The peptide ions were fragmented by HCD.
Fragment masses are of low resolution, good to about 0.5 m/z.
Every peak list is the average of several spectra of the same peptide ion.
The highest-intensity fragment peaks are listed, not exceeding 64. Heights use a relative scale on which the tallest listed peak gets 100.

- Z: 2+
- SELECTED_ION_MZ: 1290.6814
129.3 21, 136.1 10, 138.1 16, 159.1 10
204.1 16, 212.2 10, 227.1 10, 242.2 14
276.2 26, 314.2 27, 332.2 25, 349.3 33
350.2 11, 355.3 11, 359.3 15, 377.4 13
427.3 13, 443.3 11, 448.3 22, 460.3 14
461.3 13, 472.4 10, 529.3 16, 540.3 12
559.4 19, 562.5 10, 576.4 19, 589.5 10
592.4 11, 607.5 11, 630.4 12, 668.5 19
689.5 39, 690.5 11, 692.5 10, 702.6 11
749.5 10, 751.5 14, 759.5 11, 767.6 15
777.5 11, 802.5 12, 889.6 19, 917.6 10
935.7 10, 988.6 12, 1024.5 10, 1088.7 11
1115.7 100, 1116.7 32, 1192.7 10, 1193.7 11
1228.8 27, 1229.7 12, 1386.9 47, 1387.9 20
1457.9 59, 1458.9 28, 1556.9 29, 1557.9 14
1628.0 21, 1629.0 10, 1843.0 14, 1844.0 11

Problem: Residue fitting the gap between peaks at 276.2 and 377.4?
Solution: The gap comes to 101.2. The residue that fits is threonine (T), residue mass 101.0.

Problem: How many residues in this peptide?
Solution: Peptide length = 25 residues.

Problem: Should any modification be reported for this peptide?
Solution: No modification to report.

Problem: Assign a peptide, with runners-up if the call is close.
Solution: FQTTFLGSAAVAGTLPESILQVSDK
Confidence in the match: confident

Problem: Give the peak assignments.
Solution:
129.3  y1-H2O
276.2  b2
332.2  y3-NH3
349.3  y3 or a3
359.3  b3-H2O
377.4  b3
448.3  y4
460.3  b4-H2O
559.4  y5-NH3
576.4  y5
689.5  y6
690.5  y6 M+1
767.6  a7
777.5  b7-H2O
802.5  y7
889.6  y8
1024.5  b10
1115.7  y10
1116.7  y10 M+1
1228.8  y11
1229.7  y11 M+1
1386.9  y13
1387.9  y13 M+1
1457.9  y14
1458.9  y14 M+1
1556.9  y15
1557.9  y15 M+1
1628.0  y16
1629.0  y16 M+1
1843.0  y19
1844.0  y19 M+1